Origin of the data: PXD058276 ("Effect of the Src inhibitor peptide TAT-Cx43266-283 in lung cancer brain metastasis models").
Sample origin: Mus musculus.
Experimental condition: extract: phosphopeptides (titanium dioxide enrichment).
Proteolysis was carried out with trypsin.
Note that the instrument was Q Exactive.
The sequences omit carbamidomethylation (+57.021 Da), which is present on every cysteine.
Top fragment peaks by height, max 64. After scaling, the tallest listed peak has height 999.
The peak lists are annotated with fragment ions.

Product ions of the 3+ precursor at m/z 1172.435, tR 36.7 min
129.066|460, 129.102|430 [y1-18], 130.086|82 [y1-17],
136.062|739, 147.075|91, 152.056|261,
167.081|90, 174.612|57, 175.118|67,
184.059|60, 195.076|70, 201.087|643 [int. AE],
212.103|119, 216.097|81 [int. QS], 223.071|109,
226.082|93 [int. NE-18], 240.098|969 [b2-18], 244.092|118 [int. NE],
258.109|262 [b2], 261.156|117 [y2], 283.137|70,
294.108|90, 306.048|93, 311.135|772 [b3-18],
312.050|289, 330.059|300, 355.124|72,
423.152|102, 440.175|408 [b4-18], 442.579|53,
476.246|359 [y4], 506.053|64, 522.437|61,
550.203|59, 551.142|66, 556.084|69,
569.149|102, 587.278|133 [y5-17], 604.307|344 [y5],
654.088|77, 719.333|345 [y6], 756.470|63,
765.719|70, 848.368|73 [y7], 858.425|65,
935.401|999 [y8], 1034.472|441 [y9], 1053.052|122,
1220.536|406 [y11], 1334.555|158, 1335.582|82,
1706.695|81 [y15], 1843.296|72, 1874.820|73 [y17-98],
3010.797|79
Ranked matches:
1. EQAEMDDADNS(+79.97)EKS(+79.97)VNEENGEVSEDQSQNK, probability 90%
Modified residues: phosphorylation on S11 and phosphorylation on S14
Formula: C129H205N39O70P2S
Calculated mass: 3514.2876 Da
Explained intensity: 62%
Bond coverage: 10 of 29
Order not shown by the fragments: E1-Q2, A3-V15, N16-N19, G20-E21, S27-Q28, N29-K30